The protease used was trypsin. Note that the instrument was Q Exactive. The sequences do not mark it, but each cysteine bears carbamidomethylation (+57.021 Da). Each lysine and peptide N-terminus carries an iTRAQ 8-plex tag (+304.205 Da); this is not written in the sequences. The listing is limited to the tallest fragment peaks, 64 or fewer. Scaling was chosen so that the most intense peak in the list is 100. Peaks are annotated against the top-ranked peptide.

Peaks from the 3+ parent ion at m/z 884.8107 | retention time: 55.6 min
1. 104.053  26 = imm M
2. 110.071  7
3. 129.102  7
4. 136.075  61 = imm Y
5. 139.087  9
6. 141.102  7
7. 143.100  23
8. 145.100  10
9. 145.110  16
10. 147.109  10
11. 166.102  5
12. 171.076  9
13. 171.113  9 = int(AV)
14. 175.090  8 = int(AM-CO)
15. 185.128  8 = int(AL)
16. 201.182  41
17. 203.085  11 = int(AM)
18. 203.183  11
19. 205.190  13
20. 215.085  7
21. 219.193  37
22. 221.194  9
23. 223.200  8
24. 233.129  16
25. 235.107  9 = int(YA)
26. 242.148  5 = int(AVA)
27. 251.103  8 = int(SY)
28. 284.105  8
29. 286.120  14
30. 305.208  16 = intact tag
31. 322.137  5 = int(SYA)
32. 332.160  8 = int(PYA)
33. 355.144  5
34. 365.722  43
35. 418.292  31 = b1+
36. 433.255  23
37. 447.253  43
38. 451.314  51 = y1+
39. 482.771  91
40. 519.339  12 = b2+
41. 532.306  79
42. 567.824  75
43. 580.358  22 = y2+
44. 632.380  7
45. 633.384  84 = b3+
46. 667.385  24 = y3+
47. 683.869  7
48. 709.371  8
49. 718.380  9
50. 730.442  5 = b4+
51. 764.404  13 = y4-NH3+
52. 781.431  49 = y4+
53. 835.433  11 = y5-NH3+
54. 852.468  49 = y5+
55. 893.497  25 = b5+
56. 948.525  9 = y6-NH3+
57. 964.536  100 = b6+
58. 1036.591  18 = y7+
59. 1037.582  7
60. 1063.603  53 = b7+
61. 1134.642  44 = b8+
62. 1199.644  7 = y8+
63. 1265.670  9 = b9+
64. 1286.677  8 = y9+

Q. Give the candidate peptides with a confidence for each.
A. LTNPYAVAMTSYALANSEK
ID confidence: near certain, 99%

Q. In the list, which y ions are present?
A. y1, y2, y3, y4, y5, y7, y8 and y9.